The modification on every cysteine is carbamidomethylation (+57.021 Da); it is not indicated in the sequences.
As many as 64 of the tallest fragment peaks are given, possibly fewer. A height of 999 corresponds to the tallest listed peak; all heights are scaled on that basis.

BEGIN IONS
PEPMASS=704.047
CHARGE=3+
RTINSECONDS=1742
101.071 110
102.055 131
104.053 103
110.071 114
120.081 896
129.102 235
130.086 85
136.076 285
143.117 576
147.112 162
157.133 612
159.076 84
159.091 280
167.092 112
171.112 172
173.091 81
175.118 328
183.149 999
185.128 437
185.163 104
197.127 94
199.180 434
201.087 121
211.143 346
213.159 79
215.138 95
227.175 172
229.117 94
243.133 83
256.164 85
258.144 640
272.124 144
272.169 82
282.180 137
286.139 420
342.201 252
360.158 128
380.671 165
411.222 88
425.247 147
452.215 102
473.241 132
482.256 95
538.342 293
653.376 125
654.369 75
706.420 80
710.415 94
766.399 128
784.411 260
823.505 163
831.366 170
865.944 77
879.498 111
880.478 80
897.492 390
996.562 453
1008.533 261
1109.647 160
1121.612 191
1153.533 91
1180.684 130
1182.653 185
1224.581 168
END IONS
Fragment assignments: y1 (175.12); y4 (538.34); y5 (653.38); y6 (784.41); y7 (897.49); y8 (996.56); y9 (1109.65); y10 (1180.68); b2 (171.11); y6-H2O (766.40); a2 (143.12); int. AEA (272.12); int. PIA (282.18); int. LMD (360.16); int. PIAE (411.22); int. PIAEA (482.26); imm(E) (102.06); imm(M) (104.05); imm(H) (110.07)
Peptide matches:
#1 AVPIAEAMM[Oxidation]AIVLMDHLLR (confidence 55%)
#2 AVPIAEAM[Oxidation]MAIVLMDHLLR (confidence 45%)
Localization is not certain.

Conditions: The peptides come from proteins digested with trypsin. Spectra were acquired by HCD fragmentation; the instrument was Q Exactive HF.